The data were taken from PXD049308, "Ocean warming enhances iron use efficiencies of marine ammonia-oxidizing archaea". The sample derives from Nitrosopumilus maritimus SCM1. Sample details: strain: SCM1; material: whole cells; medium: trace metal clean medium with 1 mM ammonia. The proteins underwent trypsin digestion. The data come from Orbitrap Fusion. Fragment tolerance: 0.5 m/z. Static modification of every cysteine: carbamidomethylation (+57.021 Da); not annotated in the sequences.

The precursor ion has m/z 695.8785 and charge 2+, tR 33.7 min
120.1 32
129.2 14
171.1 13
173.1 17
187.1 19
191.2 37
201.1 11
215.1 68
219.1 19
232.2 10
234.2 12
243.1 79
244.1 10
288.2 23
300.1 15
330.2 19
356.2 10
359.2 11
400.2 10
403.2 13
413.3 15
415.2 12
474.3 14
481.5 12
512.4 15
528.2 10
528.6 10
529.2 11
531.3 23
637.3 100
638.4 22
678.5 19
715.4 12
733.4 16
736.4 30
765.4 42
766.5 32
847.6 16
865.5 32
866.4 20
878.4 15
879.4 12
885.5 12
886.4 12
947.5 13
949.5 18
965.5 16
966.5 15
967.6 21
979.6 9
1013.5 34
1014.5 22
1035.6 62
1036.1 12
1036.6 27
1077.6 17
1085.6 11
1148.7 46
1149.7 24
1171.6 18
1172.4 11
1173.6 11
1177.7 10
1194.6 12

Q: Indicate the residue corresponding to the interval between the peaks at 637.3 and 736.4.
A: Difference 99.1, in line with valine (V) (residue mass 99.1).

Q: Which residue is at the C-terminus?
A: That is lysine (K).

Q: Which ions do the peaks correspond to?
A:
ion	m/z
y5	637.3
y6	736.4
y7	865.5
y9	1035.6
y10	1148.7
b2	243.1
b3	356.2
b4	413.3
y1-H2O	129.2
y3-H2O	359.2
a2	215.1
y5 iso1	638.4
y7 iso1	866.4
y10 iso1	1149.7

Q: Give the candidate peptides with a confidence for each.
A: IELGLEVPYETK
Estimated confidence: 0.99

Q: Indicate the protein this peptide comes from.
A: Proteinase inhibitor I1 Kazal (Nmar_1015, A9A3H9), residues 109 to 120.

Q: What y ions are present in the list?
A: y5, y6, y7, y9 and y10.